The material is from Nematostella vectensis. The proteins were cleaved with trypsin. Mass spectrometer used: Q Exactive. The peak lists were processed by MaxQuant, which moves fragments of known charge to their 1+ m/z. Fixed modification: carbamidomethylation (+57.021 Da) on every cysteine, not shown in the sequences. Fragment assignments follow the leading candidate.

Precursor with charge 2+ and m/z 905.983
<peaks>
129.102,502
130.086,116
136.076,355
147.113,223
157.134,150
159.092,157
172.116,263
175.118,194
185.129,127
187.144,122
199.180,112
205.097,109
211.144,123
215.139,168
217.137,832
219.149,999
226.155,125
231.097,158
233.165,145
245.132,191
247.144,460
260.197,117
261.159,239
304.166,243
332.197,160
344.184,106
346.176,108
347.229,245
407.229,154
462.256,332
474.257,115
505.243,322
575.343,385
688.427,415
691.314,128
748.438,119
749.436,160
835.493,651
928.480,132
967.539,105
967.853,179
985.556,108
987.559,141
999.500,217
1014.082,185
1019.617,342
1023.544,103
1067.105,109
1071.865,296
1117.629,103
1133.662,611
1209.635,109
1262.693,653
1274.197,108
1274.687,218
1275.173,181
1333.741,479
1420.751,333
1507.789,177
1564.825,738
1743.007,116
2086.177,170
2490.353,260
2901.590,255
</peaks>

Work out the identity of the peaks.
y1-18 (129.102), y1-17 (130.086), y1 (147.113), int. LA-28 (157.134), int. LA (185.129), int. FG (205.097), a2 (219.149), int. FL-28 (233.165), b2 (247.144), y2 (260.197), int. FL (261.159), b3 (304.166), int. LAF (332.197), y3 (347.229), y4 (462.256), y5 (575.343), y6 (688.427), y7 (835.493), y9 (1019.617), y10 (1133.662), y11 (1262.693), y12 (1333.741), y13 (1420.751), y14 (1507.789), y15 (1564.825)

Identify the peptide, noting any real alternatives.
VFGSSAENLAFLLDSLK (99%)

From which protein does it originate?
Origin recognition complex subunit 4 (NEMVEDRAFT_v1g99492, A7RZZ9), residues 92 to 108.

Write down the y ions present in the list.
y1, y2, y3, y4, y5, y6, y7, y9, y10, y11, y12, y13, y14 and y15.

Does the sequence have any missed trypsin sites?
It has none.

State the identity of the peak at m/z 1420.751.
Peak m/z 1420.751 -> y13: the last 13 residues (SAENLAFLLDSLK), charge 1+.